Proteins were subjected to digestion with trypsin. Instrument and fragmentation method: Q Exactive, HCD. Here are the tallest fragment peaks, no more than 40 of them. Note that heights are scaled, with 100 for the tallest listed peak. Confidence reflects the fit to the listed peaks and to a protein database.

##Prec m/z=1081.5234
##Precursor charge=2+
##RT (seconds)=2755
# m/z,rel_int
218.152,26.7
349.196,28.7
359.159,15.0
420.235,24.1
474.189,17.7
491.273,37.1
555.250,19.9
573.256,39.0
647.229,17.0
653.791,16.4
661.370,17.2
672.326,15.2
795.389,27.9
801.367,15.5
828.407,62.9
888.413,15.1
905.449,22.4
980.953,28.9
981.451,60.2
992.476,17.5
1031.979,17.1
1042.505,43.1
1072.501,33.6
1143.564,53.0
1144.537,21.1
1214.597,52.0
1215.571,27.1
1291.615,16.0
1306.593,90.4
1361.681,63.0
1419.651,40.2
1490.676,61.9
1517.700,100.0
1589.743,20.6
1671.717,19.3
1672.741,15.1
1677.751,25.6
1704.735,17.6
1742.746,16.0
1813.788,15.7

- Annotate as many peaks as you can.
  218.152: y(2), 349.196: y(3), 359.159: internal TGEA, 420.235: y(4), 491.273: y(5), 555.250: b(6)-H2O, 573.256: b(6), 661.370: y(7), 672.326: b(7), 795.389: y(15) 2+, 801.367: b(8), 888.413: y(17) 2+, 905.449: y(9), 981.451: y(19) 2+, 1031.979: y(20) 2+, 1042.505: y(10), 1072.501: prec-H2O 2+, 1143.564: y(11), 1214.597: y(12), 1361.681: y(13), 1490.676: y(14), 1589.743: y(15), 1671.717: b(16), 1813.788: b(18)

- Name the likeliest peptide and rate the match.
  VTGEADVEFATHEDAVAAMAK 0.99